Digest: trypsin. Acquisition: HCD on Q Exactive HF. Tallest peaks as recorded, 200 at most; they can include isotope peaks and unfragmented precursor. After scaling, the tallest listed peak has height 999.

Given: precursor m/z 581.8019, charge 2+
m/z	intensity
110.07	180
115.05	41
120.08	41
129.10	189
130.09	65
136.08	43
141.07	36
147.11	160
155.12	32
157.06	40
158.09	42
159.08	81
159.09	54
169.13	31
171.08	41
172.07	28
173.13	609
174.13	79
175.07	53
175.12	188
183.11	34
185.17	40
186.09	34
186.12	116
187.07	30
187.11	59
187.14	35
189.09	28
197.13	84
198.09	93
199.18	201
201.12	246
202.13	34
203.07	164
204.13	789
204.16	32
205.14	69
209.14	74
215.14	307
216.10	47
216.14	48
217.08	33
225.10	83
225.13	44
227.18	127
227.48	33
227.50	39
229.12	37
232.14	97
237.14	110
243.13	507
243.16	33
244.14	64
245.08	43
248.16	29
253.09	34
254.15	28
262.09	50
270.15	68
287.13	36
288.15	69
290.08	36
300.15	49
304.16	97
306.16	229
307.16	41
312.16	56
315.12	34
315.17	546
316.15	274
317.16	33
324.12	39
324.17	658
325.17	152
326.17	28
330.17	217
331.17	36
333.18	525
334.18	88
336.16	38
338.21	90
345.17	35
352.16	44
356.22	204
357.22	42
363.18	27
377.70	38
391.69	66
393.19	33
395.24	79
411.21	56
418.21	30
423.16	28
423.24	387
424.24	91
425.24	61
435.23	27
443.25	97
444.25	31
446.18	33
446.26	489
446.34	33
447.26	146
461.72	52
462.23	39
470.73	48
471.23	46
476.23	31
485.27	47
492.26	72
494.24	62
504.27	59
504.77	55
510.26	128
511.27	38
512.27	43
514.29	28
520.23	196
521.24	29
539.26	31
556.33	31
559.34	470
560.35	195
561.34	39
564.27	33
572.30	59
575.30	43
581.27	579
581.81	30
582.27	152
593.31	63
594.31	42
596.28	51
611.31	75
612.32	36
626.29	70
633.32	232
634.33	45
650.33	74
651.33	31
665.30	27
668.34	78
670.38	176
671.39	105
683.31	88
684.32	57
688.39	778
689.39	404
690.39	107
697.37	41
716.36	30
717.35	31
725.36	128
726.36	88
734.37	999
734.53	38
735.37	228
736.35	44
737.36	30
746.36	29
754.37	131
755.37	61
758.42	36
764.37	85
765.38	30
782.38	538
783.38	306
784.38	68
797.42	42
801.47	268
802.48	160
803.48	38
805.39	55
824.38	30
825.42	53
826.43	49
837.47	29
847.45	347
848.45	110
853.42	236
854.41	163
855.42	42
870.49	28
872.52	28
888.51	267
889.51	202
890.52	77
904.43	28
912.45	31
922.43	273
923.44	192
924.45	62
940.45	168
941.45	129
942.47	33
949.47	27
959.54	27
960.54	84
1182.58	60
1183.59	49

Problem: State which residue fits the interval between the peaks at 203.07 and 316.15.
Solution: The interval measures 113.08 and matches leucine or isoleucine (L/I), residue mass 113.08.

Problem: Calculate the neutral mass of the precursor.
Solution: The m/z less the proton mass (1.00728), all multiplied by 2, is 1161.589 Da.

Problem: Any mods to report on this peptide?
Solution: Negative.

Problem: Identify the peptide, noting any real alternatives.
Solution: SDLITLSEER
Confidence: 0.99
Also possible: nothing close

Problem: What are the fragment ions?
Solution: 158.09 y1-NH3 | 175.07 a2 | 175.12 y1 | 203.07 b2 | 287.13 y2-NH3 | 304.16 y2 | 316.15 b3 | 512.27 b5-H2O | 520.23 y4 | 521.24 y4 isotope | 633.32 y5 | 716.36 y6-H2O | 734.37 y6 | 735.37 y6 isotope | 847.45 y7 | 848.45 y7 isotope | 960.54 y8
Apparently also in the isolation window: VSHVSTGGGASLELLEGK (3+, m/z 580.98): 147.11 y1 | 187.11 b2 | 204.13 y2 | 324.17 b3 | 333.18 y3 | 423.24 b4 | 446.26 y4 | 510.26 b5 | 559.34 y5 | 611.31 b6 | 668.34 b7 | 688.39 y6 | 725.36 b8 | 782.38 b9 | 801.47 y7 | 853.42 b10 | 888.51 y8 | 940.45 b11 | 959.54 y9 | 1182.58 b13